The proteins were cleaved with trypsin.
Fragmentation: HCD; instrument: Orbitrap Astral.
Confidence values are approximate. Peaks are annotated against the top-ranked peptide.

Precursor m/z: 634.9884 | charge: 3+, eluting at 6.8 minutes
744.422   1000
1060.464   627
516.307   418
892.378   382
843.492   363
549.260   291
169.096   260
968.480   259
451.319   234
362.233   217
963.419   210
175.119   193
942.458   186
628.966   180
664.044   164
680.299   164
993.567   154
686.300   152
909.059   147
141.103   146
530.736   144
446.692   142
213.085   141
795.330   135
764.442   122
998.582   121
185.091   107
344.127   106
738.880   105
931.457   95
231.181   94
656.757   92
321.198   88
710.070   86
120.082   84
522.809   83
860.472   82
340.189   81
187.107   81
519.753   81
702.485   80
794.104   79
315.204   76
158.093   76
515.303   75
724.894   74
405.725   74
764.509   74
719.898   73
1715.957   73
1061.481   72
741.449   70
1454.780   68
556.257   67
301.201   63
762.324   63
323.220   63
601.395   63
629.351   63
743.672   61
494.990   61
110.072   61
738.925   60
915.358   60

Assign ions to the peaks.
{"y1 +R": 175.119, "y5": 549.260, "y6 +M": 680.299, "y7 +D": 795.330, "y8 +P": 892.378, "y8(2+)": 446.692, "y9 +A": 963.419, "y10 +P": 1060.464, "y10(2+)": 530.736, "b1 +(tmtpro)-G": 362.233, "b3 +PG": 516.307, "b5 +ID": 744.422, "b6 +V": 843.492, "y1-17": 158.093, "b8-18": 993.567, "int PA-28": 141.103, "int PA": 169.096, "int PD-28": 185.091, "int PD": 213.085, "int PDM": 344.127}

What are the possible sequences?
  (tmtpro)-GPGIDVPAPDMSTGER (confidence 99%)

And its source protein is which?
Glutamate dehydrogenase 1, mitochondrial (GLUD1, P00367), residues 216 to 231.

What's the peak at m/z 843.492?
That peak, m/z 843.492, is b6: the first 6 residues (GPGIDV), charge 1+.